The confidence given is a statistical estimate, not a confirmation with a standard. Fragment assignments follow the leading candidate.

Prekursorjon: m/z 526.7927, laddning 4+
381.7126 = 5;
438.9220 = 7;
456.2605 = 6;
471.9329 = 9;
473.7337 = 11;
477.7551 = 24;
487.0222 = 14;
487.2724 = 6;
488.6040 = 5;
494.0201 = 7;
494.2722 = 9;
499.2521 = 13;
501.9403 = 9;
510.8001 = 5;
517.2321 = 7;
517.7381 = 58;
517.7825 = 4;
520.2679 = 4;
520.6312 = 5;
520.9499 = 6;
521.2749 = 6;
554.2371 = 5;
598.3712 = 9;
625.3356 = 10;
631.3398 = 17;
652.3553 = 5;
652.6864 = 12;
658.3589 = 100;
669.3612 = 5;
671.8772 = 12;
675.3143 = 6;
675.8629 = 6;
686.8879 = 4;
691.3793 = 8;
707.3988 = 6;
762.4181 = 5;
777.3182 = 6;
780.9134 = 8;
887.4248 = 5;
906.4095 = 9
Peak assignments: 381.7126 is y7++; 471.9329 is b14+++; 520.9499 is b15+++; 625.3356 is b18+++; 631.3398 is y18+++; 658.3589 is b19+++; 671.8772 is b13++; 691.3793 is y6; 707.3988 is b14++; 762.4181 is y7; 780.9134 is b15++
Candidate sequences:
1) VLKIAGGQDKQGFAM[+15.9949]KQGVL, strong
Modified residues: oxidation on M15; Formula: C93H158N26O27S; Calculated monoisotopic mass: 2103.1510 Da; Mass error: -4.4 ppm; Source protein: 40S ribosomal protein S6 (CHLRE_09g400650v5, A8J1G8); Location: 49-68; Organism: Chlamydomonas reinhardtii; Neutral mass: 2103.142 Da; Order not shown by the fragments: V1-L2, K3-F13, K16-G18

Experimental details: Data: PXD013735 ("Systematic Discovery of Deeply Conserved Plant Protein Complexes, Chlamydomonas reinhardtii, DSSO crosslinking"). Organism of origin: Chlamydomonas reinhardtii. Sample details: run type: fraction series; strain: UTEX 90; material: whole-cell native extract; treatment: DSSO crosslinking (0.5 mM, 1 hour); extract: size exclusion chromatography fraction of native extract; fraction: SEC fraction 6. Cleavage enzyme: chymotrypsin. Precursors were fragmented using CID; instrument: Orbitrap Fusion Lumos.